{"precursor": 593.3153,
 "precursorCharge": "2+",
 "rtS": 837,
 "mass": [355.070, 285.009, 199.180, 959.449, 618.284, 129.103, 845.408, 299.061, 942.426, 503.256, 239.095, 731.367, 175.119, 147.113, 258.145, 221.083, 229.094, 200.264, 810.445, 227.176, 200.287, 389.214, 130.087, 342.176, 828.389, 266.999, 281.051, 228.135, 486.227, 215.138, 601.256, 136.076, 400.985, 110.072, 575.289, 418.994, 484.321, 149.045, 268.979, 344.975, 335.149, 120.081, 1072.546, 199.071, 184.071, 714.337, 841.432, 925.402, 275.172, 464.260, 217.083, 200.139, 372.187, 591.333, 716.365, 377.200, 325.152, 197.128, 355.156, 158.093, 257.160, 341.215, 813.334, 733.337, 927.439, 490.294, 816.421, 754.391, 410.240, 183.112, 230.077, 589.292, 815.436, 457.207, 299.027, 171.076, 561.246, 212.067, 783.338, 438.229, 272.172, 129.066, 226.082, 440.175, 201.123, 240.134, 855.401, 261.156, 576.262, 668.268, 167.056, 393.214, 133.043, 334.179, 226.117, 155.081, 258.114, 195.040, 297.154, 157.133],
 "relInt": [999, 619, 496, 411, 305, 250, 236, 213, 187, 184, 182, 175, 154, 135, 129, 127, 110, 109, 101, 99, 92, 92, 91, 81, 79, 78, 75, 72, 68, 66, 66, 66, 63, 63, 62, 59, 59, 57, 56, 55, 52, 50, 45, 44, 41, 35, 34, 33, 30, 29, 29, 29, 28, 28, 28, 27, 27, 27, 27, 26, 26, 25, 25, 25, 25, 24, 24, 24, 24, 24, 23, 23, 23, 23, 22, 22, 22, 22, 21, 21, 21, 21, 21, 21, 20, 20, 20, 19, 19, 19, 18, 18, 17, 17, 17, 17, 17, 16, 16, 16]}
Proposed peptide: LLNNLDNNQK
Certainty: 99%
Modified residues: none; Elemental formula: C49H84N16O18; Share of listed intensity explained: 41%; From protein: Laminin subunit alpha (LOC412663, A0A7M7MR84); Residues: 2608-2617; Organism: Apis mellifera; Neutral mass: 1184.616 Da; Order taken from the database: none
Annotated peaks: 199.180 a(2), 959.449 y(8), 618.284 y(5), 129.103 y(1)-H2O, 845.408 y(7), 942.426 y(8)-NH3, 503.256 y(4), 731.367 y(6), 147.113 y(1), 258.145 y(2)-NH3, 227.176 b(2), 389.214 y(3), 130.087 y(1)-NH3, 342.176 internal LNN, 828.389 y(7)-NH3, 486.227 y(4)-NH3, 601.256 y(5)-NH3, 1072.546 y(9), 714.337 y(6)-NH3, 275.172 y(2), 372.187 y(3)-NH3, 257.160 y(2)-H2O, 341.215 b(3), 457.207 internal NNLD, 438.229 b(4)-NH3

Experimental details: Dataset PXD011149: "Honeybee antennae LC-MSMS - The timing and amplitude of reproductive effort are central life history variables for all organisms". Derived from Apis mellifera. Digestion of the proteins employed trypsin. Instrument for these spectra: Q Exactive.